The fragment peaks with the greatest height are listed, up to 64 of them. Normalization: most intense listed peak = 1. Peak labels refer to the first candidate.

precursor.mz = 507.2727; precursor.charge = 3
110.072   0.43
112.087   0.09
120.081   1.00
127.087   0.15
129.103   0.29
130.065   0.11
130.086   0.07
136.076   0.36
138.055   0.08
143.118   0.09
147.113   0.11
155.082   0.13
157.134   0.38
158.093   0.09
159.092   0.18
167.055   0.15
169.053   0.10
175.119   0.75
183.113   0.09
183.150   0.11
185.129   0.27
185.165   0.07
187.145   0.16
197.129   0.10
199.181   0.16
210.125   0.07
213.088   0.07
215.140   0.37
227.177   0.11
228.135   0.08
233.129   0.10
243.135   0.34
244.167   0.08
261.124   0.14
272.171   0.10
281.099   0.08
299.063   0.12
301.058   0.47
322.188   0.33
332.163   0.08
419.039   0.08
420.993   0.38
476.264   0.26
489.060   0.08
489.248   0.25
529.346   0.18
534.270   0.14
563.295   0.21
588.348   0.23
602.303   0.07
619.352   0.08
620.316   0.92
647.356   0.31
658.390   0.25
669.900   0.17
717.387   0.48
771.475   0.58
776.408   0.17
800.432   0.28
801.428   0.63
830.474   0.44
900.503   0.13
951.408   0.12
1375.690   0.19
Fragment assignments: {"immonium H": 110.072, "immonium R-NH3": 112.087, "immonium F": 120.081, "internal-PG-CO": 127.087, "internal-PG": 155.082, "a2+": 157.134, "y1-NH3+": 158.093, "y1+": 175.119, "b2+": 185.129, "b4++": 210.125, "internal-PD": 213.088, "b3+": 322.188, "y4+": 476.264, "b5+": 534.270, "y5+": 563.295, "y6-H2O+": 602.303, "y6+": 620.316, "b6+": 647.356, "y8+": 776.408, "b8+": 801.428, "b9+": 900.503}
Best match: LAHPDIPGVGSGPFR - confident
Molecular formula: C69H106N20O19
Error: +1.3 ppm
Share of listed intensity explained: 45%
Bonds covered: 11 of 14
Species: Enterobacter cloacae
Order taken from the database: L1-A2, G12-F14

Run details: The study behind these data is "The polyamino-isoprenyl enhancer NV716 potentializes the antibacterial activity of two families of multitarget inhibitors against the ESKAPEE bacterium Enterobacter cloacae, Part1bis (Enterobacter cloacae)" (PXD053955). Biological source: Enterobacter cloacae. Sample details: strain: ATCC 23355; material: cell lysate; extract: streptavidin enrichment of click-labelled proteins. Digestion: trypsin. Data acquired on Q Exactive Plus. The peak lists were processed by MaxQuant, which moves fragments of known charge to their 1+ m/z.